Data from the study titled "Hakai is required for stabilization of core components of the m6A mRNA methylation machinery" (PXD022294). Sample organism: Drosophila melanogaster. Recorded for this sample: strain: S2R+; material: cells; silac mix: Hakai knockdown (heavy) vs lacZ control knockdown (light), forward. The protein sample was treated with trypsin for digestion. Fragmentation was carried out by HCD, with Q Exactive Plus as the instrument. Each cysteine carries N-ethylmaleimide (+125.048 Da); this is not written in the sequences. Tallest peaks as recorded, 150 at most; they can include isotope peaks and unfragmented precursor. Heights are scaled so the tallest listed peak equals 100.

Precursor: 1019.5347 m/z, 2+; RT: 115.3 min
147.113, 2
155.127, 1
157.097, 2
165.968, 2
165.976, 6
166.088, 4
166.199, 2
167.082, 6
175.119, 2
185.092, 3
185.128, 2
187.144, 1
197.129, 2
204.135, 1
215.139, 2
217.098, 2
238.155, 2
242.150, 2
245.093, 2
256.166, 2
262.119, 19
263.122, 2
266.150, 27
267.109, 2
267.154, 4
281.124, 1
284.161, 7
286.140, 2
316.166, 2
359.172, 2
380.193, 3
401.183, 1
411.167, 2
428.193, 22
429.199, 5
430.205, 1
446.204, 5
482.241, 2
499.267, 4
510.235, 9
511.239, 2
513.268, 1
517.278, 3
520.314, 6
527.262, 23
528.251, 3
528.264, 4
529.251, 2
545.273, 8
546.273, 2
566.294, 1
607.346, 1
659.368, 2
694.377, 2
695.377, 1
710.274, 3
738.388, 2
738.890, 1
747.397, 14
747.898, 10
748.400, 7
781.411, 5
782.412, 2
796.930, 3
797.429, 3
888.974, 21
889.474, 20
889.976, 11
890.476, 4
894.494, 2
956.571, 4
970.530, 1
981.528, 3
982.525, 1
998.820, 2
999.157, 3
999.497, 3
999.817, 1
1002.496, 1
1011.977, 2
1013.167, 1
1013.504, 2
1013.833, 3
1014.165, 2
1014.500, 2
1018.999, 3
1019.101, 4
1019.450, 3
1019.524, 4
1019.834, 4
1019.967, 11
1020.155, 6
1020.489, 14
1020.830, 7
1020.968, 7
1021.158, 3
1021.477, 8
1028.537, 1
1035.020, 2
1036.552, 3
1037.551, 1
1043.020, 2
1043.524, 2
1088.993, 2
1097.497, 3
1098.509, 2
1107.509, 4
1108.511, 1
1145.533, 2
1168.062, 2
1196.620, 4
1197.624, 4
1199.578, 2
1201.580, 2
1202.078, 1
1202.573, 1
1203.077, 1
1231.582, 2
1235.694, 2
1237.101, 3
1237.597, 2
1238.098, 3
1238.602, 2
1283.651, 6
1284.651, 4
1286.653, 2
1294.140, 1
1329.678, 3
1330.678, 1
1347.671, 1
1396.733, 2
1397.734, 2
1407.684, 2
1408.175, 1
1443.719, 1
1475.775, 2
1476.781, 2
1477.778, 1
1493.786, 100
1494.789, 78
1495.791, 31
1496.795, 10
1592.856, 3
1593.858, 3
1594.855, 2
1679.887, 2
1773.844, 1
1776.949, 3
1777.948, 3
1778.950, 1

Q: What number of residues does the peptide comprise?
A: 19 amino acid residues.

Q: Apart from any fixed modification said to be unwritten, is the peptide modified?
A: No modification to report.

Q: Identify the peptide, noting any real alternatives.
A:
- FNPSVPLSSQSLSSSPYLK (confidence 99%)

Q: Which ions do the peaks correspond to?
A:
ion	m/z
y1	147.113
PS-CO internal	157.097
PS-H2O internal	167.082
PS internal	185.092
VP internal	197.129
b2-NH3	245.093
b2	262.119
b2 M+1	263.122
PSV-H2O internal	266.150
PSV-H2O internal M+1	267.154
PSV internal	284.161
b3	359.172
b4-H2O	428.193
b4-H2O M+1	429.199
b4-H2O M+2	430.205
b4	446.204
PLSSQ internal	513.268
a5	517.278
y4	520.314
b5-H2O	527.262
b5-NH3	528.251
b5-H2O M+1	528.264
b5-NH3 M+1	529.251
b5	545.273
b5 M+1	546.273
y5	607.346
y6	694.377
y6 M+1	695.377
b7-NH3	738.388
y14++	747.397
y14++ M+1	747.898
y14++ M+2	748.400
y7	781.411
y7 M+1	782.412
y15++	796.930
y15++ M+1	797.429
y17++	888.974
y17++ M+1	889.474
y17++ M+2	889.976
y17++ M+3	890.476
y8	894.494
y9	981.528
y9 M+1	982.525
parent++	1019.524
y11	1196.620
y11 M+1	1197.624
y12	1283.651
y12 M+1	1284.651
y13	1396.733
y13 M+1	1397.734
y14-H2O	1475.775
y14-H2O M+1	1476.781
y14-H2O M+2	1477.778
y14	1493.786
y14 M+1	1494.789
y14 M+2	1495.791
y14 M+3	1496.795
y15	1592.856
y15 M+1	1593.858
y15 M+2	1594.855
y16	1679.887
y17	1776.949
y17 M+1	1777.948
y17 M+2	1778.950

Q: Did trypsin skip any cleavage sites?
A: There are none.

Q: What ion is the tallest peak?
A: At m/z 1493.786 the ion is y14, which denotes the last 14 residues (PLSSQSLSSSPYLK), charge 1+.

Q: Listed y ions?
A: y1, y4, y5, y6, y7, y8, y9, y11, y12, y13, y14, y15, y16 and y17.

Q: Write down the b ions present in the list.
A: b2, b3, b4 and b5.